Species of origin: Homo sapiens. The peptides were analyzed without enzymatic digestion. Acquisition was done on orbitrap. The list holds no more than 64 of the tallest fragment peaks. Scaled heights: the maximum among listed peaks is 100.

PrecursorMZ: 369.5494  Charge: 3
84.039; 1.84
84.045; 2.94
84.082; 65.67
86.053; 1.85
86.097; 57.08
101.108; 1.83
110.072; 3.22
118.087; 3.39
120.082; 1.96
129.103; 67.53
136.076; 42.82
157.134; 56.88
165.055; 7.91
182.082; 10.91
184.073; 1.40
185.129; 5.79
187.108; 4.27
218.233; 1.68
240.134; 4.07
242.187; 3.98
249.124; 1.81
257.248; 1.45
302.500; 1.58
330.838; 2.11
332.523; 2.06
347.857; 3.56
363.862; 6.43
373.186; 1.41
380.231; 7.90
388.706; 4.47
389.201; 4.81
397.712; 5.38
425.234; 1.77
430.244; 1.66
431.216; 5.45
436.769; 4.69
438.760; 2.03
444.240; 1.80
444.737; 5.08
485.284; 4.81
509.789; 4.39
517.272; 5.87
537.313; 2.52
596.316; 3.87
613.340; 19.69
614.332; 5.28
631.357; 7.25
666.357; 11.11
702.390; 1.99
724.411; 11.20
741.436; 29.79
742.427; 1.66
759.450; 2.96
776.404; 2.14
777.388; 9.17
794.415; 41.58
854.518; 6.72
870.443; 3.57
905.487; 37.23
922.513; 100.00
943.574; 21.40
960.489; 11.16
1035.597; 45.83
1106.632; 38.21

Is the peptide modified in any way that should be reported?
No modifications to list.

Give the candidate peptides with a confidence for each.
* ALKQERAKY (confidence 99%)

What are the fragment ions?
84.045 -> imm E-H2O; 84.082 -> imm K-NH3; 86.097 -> imm L/I; 101.108 -> imm K; 136.076 -> imm Y; 157.134 -> a2; 182.082 -> y1; 185.129 -> b2; 242.187 -> int. LK; 388.706 -> y6-H2O^2+; 389.201 -> y6-NH3^2+; 397.712 -> y6^2+; 485.284 -> int. ERAK; 509.789 -> y8-NH3^2+; 537.313 -> y4; 666.357 -> y5; 776.404 -> y6-H2O; 777.388 -> y6-NH3; 794.415 -> y6; 905.487 -> y7-NH3; 922.513 -> y7; 1035.597 -> y8; 1106.632 -> precursor

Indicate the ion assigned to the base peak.
What appears at m/z 922.513 is y7, namely the last 7 residues (KQERAKY), charge 1+.

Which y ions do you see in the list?
y1, y4, y5, y6, y7 and y8.

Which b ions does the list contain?
b2.

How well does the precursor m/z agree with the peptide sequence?
The expected m/z is 369.5487, making the error +1.8 ppm.